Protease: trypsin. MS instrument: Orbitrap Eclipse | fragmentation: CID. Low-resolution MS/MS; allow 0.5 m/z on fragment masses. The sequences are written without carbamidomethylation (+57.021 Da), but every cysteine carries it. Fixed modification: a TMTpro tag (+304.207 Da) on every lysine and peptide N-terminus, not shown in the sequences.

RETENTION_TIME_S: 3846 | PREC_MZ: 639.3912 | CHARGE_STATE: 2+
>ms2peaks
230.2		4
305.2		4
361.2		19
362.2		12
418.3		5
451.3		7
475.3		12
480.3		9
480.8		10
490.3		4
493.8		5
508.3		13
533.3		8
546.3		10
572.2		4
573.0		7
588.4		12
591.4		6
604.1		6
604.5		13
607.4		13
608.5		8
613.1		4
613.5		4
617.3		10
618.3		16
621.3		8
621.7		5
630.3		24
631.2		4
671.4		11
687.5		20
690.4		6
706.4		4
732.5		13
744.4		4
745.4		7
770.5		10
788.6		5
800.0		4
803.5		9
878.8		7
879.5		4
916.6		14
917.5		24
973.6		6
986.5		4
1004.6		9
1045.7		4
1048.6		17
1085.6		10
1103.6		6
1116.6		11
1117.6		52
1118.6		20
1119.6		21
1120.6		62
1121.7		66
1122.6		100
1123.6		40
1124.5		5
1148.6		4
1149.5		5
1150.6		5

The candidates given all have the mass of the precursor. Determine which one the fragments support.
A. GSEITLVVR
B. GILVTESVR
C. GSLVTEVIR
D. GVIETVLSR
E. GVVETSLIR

Final answer: B, GILVTESVR.

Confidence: 99%
Marked peaks: 361.2 (y3), 362.2 (b1), 475.3 (b2), 490.3 (y4), 588.4 (b3), 591.4 (y5), 630.3 (prec-18^2), 687.5 (b4), 690.4 (y6), 770.5 (b5-18), 788.6 (b5), 803.5 (y7), 916.6 (y8), 917.5 (b6), 986.5 (b7-18), 1004.6 (b7), 1085.6 (b8-18), 1103.6 (b8)